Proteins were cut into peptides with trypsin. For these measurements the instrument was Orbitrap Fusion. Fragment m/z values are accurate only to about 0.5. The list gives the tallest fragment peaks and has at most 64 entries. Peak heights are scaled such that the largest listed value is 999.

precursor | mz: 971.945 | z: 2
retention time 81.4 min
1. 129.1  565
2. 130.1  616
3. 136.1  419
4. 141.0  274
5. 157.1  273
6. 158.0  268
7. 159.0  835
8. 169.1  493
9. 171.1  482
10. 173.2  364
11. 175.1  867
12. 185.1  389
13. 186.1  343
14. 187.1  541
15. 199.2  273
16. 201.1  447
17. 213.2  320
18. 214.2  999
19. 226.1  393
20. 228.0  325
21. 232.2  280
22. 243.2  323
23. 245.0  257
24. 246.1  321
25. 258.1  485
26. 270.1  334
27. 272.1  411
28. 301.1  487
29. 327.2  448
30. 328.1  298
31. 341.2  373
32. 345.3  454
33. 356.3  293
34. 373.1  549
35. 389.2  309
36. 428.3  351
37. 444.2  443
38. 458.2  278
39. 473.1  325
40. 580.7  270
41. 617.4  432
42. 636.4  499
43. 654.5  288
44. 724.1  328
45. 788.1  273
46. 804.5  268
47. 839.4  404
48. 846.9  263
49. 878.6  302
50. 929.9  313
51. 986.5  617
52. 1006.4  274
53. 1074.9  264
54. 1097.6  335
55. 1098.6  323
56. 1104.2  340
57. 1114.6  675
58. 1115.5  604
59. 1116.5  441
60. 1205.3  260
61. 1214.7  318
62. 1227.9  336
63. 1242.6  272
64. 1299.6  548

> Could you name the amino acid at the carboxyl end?
Arginine, written R.

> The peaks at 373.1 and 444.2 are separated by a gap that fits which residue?
The step is 71.1; alanine (A) has residue mass 71.0 and matches it.

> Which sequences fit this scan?
WWAAEGQGAFGSFNGTTR - near certain

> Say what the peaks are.
m/z 175.1: y1+
m/z 1114.6: y11+
m/z 986.5: y9+
m/z 1115.5: y11+ isotope
m/z 373.1: b2+
m/z 1299.6: y13+
m/z 345.3: a2+
m/z 444.2: b3+
m/z 839.4: y8+
m/z 157.1: y1-H2O+
m/z 1242.6: y12+